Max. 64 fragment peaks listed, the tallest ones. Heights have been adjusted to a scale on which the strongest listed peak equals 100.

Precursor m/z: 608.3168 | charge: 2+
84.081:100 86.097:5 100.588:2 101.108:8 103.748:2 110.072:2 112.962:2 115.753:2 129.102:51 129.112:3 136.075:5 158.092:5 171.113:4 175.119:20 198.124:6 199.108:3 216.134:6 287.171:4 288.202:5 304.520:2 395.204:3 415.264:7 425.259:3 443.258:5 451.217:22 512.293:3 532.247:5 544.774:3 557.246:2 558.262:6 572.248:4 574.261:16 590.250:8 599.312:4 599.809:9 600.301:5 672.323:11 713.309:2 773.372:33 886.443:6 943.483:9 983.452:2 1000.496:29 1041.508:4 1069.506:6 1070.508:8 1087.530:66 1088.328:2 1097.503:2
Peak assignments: immonium K-NH3 (84.081) | immonium L/I (86.097) | a1+ (101.108) | immonium H (110.072) | immonium R (129.112) | y1-NH3+ (158.092) | int GI (171.113) | y1+ (175.119) | b2-H2O+ (198.124) | b2-NH3+ (199.108) | b2+ (216.134) | y2+ (288.202) | a5+ (415.264) | y3+ (425.259) | b5+ (443.258) | y4+ (512.293) | prec-H2O++ (599.312) | prec-NH3++ (599.809) | y5+ (672.323) | y6+ (773.372) | y7+ (886.443) | y8+ (943.483) | y9+ (1000.496) | b10+ (1041.508) | y10-H2O+ (1069.506) | y10-NH3+ (1070.508) | y10+ (1087.530)
Candidate sequences:
  KSGGITC(+57.02)SHLR | 99%
Elemental formula: C49H86N18O16S; Theoretical neutral mass: 1214.6190 Da; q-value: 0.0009; Order not fixed by the main ion series: none

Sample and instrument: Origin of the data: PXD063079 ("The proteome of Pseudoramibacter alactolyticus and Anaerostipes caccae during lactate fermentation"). Organisms in this study: Anaerostipes caccae and Pseudoramibacter alactolyticus. Sample conditions: material: cells; time: mid-exponential phase. Protease for the digest: trypsin. The peptide ions were fragmented by HCD; the mass spectrometer was Q Exactive.